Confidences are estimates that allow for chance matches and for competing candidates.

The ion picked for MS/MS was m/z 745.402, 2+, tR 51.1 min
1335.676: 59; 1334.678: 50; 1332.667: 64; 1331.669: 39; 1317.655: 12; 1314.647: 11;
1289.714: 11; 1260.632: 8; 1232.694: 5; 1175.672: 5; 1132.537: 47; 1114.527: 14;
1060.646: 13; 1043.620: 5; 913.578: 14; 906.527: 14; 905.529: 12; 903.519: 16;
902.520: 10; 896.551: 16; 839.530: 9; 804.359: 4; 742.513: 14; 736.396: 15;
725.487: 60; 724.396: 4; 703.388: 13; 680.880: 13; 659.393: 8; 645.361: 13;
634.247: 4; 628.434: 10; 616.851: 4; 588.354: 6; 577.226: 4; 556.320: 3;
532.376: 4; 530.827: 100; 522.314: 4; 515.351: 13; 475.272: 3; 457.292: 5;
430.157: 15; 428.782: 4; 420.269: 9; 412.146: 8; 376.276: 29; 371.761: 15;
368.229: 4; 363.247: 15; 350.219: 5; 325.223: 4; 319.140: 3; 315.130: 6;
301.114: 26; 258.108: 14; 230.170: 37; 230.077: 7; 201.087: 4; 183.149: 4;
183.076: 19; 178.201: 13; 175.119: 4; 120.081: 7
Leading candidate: (+42.01)-SAGGDFGNPLRK(+229.16) (99%)
Modifications: acetylation on the N-terminus and a TMT 6/10/11-plex tag on K12
Chemical formula: C62[13C]4H105N18[15N]O20
Theoretical neutral mass: 1488.7888 Da
Share of listed intensity explained: 54%
Backbone bonds with an ion: 10 of 11
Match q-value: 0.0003
Stretches of unproven order: P9-L10
Fragment matches:
1335.676: 59 unknown; 1334.678: 50 unknown; 1332.667: 64 unknown; 1331.669: 39 unknown; 1317.655: 12 unknown; 1314.647: 11 unknown;
1289.714: 11 y10; 1260.632: 8 unknown; 1232.694: 5 y9; 1175.672: 5 y8; 1132.537: 47 unknown; 1114.527: 14 b11;
1060.646: 13 y7; 1043.620: 5 y7-17; 913.578: 14 y6; 906.527: 14 unknown; 905.529: 12 unknown; 903.519: 16 unknown;
902.520: 10 unknown; 896.551: 16 y6-17; 839.530: 9 y5-17; 804.359: 4 unknown; 742.513: 14 y4; 736.396: 15 prec-18^2;
725.487: 60 y4-17; 724.396: 4 unknown; 703.388: 13 unknown; 680.880: 13 y11^2; 659.393: 8 unknown; 645.361: 13 y10^2;
634.247: 4 b7; 628.434: 10 y3-17; 616.851: 4 y9^2; 588.354: 6 unknown; 577.226: 4 b6; 556.320: 3 unknown;
532.376: 4 y2; 530.827: 100 y7^2; 522.314: 4 y7-17^2; 515.351: 13 y2-17; 475.272: 3 unknown; 457.292: 5 y6^2;
430.157: 15 b5; 428.782: 4 unknown; 420.269: 9 unknown; 412.146: 8 b5-18; 376.276: 29 y1; 371.761: 15 unknown;
368.229: 4 unknown; 363.247: 15 unknown; 350.219: 5 unknown; 325.223: 4 unknown; 319.140: 3 FGN internal; 315.130: 6 b4;
301.114: 26 AGGD internal; 258.108: 14 b3; 230.170: 37 intact tag; 230.077: 7 GGD internal; 201.087: 4 b2; 183.149: 4 unknown;
183.076: 19 b2-18; 178.201: 13 unknown; 175.119: 4 unknown; 120.081: 7 Imm-F

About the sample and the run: Species of origin: Mus musculus. Sample conditions: run type: fraction series; material: liver; genotype: Hlcs floxed; time: 24 h fasted; tmt mix: eGFP-injected control and iCre-injected Hlcs liver knockout; fraction: 14. Proteins were digested with trypsin. MS2 spectra: HCD, acquired on Orbitrap Fusion Lumos.